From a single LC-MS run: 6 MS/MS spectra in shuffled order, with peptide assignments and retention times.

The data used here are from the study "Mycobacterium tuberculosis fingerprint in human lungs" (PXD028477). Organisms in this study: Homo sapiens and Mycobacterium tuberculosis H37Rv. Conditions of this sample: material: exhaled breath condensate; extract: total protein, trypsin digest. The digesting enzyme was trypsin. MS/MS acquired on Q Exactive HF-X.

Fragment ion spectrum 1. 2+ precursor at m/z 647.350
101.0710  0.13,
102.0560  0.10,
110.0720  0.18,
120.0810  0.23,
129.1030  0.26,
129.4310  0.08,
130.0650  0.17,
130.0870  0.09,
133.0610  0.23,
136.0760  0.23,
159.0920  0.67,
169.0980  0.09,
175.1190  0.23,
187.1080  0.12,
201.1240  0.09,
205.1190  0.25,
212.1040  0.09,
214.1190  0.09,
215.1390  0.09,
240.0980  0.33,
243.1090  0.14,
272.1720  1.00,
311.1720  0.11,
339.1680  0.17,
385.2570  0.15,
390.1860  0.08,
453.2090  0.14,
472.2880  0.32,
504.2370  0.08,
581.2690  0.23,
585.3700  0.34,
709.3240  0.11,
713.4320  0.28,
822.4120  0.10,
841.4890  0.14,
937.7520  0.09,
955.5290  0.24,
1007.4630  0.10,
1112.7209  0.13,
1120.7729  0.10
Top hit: [-17.0265]-QQVNQQLSIPR
ID confidence: 0.99
Explained peaks: 175.1190 y1, 272.1720 y2, 385.2570 y3, 472.2880 y4, 585.3700 y5, 713.4320 y6, 841.4890 y7, 955.5290 y8, 240.0980 b2, 339.1680 b3, 453.2090 b4, 581.2690 b5, 709.3240 b6, 822.4120 b7, 212.1040 a2, 311.1720 a3, 201.1240 int LS, 214.1190 int VN, 243.1090 int NQ, 101.0710 imm(Q)
Eluted at 43.6 min

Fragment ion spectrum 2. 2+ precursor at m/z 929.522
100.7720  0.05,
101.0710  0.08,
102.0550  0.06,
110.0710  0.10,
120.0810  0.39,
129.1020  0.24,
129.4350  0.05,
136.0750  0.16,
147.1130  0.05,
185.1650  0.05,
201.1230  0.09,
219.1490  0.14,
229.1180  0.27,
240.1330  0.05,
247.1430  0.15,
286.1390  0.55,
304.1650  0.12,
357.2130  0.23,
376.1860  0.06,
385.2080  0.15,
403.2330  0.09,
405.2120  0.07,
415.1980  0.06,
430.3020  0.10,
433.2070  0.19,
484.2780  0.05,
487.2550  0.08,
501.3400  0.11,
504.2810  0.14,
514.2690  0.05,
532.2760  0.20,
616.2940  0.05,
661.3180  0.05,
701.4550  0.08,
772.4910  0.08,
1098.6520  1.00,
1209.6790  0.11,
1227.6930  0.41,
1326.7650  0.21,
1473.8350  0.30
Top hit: VEGVFVEPASAASIAGLLK
ID confidence: 0.99
Explained peaks: 147.1130 y1, 430.3020 y4, 501.3400 y5, 701.4550 y7, 772.4910 y8, 1098.6520 y12, 1227.6930 y13, 1326.7650 y14, 1473.8350 y15, 229.1180 b2, 286.1390 b3, 385.2080 b4, 532.2760 b5, 129.1020 y1-H2O, 1209.6790 y13-H2O, 514.2690 b5-H2O, 201.1230 a2, 357.2130 a4, 504.2810 a5, 219.1490 int VF-CO, 247.1430 int VF, 304.1650 int GVF, 376.1860 int FVE, 403.2330 int GVFV, 433.2070 int EGVF, 102.0550 imm(E), 120.0810 imm(F)
Eluted at 66.2 min

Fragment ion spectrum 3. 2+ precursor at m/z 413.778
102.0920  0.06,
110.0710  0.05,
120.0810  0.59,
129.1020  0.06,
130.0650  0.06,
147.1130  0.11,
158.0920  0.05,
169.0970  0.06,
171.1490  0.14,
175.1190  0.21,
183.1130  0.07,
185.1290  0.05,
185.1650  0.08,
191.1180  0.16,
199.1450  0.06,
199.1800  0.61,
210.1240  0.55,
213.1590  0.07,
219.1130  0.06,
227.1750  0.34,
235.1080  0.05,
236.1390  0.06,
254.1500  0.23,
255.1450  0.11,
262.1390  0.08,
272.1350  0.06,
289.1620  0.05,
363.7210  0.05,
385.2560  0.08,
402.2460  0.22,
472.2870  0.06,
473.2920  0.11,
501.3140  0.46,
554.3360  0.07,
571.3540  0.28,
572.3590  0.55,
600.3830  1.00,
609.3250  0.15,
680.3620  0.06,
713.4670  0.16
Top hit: LLVVINR
ID confidence: 0.99
Explained peaks: 175.1190 y1, 289.1620 y2, 402.2460 y3, 501.3140 y4, 600.3830 y5, 713.4670 y6, 227.1750 b2, 158.0920 y1-NH3, 272.1350 y2-NH3, 199.1800 a2, 171.1490 int VV-CO, 185.1650 int LV-CO, 199.1450 int VV, 213.1590 int LV
Eluted at 36.6 min

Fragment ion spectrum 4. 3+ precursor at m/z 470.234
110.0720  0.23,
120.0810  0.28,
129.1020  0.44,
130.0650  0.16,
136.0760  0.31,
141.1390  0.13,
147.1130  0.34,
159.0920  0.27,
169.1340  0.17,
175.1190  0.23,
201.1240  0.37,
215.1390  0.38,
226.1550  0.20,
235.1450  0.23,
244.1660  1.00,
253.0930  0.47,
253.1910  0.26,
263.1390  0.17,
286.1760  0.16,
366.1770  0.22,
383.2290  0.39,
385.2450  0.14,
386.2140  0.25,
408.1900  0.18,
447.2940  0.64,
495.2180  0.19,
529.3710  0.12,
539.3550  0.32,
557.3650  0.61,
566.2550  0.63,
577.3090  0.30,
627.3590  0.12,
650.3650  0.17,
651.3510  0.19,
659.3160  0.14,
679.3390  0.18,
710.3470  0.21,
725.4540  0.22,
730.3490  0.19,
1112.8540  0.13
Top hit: DHIEAIANWDPK
ID confidence: 0.99
Explained peaks: 147.1130 y1, 244.1660 y2, 659.3160 y5, 730.3490 y6, 253.0930 b2, 366.1770 b3, 495.2180 b4, 566.2550 b5, 679.3390 b6, 129.1020 y1-H2O, 226.1550 y2-H2O, 110.0720 imm(H), 159.0920 imm(W)
Eluted at 37.7 min

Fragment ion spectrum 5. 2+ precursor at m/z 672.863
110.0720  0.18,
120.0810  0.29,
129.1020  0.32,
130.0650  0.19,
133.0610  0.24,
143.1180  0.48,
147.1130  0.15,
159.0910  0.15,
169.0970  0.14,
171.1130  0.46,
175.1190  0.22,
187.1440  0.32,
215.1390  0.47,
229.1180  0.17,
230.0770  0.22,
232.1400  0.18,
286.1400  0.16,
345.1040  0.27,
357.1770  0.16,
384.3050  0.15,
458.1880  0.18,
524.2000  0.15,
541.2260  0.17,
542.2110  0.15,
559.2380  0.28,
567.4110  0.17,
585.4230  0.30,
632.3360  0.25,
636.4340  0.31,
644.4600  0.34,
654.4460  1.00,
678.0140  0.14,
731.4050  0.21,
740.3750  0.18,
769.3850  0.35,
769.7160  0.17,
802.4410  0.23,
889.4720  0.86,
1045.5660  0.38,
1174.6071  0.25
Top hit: AVEGVSAVSELAGR
ID confidence: 0.99
Explained peaks: 175.1190 y1, 232.1400 y2, 632.3360 y6, 731.4050 y7, 802.4410 y8, 889.4720 y9, 1045.5660 y11, 1174.6071 y12, 171.1130 b2, 357.1770 b4, 143.1180 a2, 286.1400 int VEG
Eluted at 40.6 min

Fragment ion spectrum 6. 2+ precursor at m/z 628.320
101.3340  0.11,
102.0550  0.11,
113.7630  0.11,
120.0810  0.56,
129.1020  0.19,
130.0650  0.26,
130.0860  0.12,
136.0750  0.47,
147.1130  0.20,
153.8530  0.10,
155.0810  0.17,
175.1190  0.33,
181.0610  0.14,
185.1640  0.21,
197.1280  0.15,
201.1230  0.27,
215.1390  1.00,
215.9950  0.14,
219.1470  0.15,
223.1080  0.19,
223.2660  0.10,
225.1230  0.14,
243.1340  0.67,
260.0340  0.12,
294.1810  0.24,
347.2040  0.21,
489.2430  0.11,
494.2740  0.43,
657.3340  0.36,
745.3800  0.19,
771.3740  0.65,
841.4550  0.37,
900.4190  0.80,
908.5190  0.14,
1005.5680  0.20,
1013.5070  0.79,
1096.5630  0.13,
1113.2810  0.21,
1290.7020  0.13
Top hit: ELLENYFTAR
ID confidence: 0.99
Explained peaks: 175.1190 y1, 347.2040 y3, 494.2740 y4, 657.3340 y5, 771.3740 y6, 900.4190 y7, 1013.5070 y8, 243.1340 b2, 225.1230 b2-H2O, 102.0550 a1, 215.1390 a2, 120.0810 imm(F), 136.0750 imm(Y)
Eluted at 51.4 min